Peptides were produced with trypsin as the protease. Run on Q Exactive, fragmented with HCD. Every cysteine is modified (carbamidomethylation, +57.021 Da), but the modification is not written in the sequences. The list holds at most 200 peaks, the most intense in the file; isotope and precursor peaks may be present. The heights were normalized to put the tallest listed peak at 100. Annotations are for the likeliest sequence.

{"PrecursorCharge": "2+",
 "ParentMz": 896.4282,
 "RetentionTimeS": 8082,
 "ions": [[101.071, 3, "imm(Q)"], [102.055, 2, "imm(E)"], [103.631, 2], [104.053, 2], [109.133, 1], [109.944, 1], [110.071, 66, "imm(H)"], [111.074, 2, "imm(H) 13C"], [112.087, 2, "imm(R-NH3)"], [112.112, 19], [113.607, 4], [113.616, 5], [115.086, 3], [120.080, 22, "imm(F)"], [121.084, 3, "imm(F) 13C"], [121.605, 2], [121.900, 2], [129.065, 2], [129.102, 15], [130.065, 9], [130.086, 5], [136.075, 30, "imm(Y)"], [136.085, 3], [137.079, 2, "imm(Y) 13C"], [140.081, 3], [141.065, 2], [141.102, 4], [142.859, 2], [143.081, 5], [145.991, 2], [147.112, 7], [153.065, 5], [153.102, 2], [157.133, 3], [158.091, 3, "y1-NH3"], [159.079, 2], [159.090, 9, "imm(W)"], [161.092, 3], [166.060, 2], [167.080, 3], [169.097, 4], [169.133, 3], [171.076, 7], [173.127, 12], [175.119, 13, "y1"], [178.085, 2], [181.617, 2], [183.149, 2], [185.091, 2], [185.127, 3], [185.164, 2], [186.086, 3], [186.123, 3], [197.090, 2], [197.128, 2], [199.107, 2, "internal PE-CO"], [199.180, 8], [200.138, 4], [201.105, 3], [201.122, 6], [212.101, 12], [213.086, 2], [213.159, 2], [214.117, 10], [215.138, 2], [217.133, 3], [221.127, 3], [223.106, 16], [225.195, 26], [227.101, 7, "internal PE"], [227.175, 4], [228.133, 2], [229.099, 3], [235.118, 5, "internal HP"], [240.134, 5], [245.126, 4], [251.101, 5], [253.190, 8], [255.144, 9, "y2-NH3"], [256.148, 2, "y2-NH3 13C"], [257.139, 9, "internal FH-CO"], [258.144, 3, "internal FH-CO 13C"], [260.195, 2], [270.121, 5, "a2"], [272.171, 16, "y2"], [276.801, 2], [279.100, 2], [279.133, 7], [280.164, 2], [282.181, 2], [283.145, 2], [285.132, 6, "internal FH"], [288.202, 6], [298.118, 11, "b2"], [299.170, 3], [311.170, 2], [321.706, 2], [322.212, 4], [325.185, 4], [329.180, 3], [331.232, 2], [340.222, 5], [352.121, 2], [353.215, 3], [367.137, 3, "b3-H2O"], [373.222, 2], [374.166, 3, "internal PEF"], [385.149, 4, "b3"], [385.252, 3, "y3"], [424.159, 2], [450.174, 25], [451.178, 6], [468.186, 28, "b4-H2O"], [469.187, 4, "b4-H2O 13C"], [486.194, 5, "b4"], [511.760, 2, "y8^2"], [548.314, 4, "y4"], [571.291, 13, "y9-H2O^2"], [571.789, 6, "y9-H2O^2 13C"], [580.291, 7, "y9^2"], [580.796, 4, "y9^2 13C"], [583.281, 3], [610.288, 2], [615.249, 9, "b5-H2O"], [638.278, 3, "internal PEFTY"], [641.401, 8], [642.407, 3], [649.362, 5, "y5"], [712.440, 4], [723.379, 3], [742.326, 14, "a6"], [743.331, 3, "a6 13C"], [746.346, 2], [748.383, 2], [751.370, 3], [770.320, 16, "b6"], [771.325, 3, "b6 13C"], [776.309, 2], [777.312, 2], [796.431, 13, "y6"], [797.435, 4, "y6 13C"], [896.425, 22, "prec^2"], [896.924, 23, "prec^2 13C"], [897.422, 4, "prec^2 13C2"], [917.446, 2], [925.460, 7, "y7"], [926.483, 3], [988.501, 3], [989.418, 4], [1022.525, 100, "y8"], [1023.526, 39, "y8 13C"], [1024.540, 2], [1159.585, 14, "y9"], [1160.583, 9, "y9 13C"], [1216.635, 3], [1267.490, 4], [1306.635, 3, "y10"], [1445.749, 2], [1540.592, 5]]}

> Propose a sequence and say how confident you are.
[Gln->pyro-Glu]-QWSTFHPEFTYLPR
Certainty: firm, 99%

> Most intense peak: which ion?
That's y8 at m/z 1022.525, in other words the last 8 residues (PEFTYLPR), charge 1+.